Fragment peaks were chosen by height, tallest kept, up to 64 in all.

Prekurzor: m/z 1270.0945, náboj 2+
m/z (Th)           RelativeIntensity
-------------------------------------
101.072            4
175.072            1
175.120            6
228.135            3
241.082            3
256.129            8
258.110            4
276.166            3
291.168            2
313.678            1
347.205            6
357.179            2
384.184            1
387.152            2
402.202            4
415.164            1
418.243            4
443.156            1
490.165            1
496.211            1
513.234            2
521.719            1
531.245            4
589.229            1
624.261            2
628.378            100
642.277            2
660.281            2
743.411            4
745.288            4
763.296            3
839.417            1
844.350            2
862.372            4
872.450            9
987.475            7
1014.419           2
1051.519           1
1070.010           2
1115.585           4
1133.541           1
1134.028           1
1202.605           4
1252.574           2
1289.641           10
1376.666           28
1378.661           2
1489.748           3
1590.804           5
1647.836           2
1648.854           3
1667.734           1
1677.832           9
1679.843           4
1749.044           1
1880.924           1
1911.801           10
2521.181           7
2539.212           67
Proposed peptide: SSVQEECVSTISSSKDEDPLAATR (99%)
Elemental formula: C102H171N29O44S | Monoisotopic mass: 2538.1755 Da | Bonds covered: 21 of 23 | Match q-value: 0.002 | Stretches of unproven order: P19-L20
Assigned peaks: 101.072 [imm(Q)], 175.072 [b2], 175.120 [y1], 228.135 [VQ internal], 256.129 [b3-H2O], 258.110 [QE internal], 276.166 [y2], 347.205 [y3], 357.179 [VQE internal], 384.184 [b4-H2O], 387.152 [QEE internal], 402.202 [b4], 418.243 [y4], 490.165 [QEEC internal], 513.234 [b5-H2O], 531.245 [b5], 628.378 [y6], 642.277 [b6-H2O], 660.281 [b6], 743.411 [y7], 745.288 [b7-H2O], 763.296 [b7], 839.417 [y16++], 844.350 [b8-H2O], 862.372 [b8], 872.450 [y8], 987.475 [y9], 1115.585 [y10], 1133.541 [y21++], 1202.605 [y11], 1289.641 [y12], 1376.666 [y13], 1489.748 [y14], 1590.804 [y15], 1667.734 [b16], 1677.832 [y16], 1911.801 [b18]

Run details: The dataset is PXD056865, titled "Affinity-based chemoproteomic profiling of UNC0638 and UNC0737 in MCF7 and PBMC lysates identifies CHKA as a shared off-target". The sample comes from Homo sapiens. Experimental condition: strain: MCF7; material: whole cell lysate; extract: affinity pull-down on immobilised UNC0965 (biotinylated UNC0638). Digestion: trypsin. Note that the instrument was Q Exactive. The peak lists were processed by MaxQuant, which moves fragments of known charge to their 1+ m/z.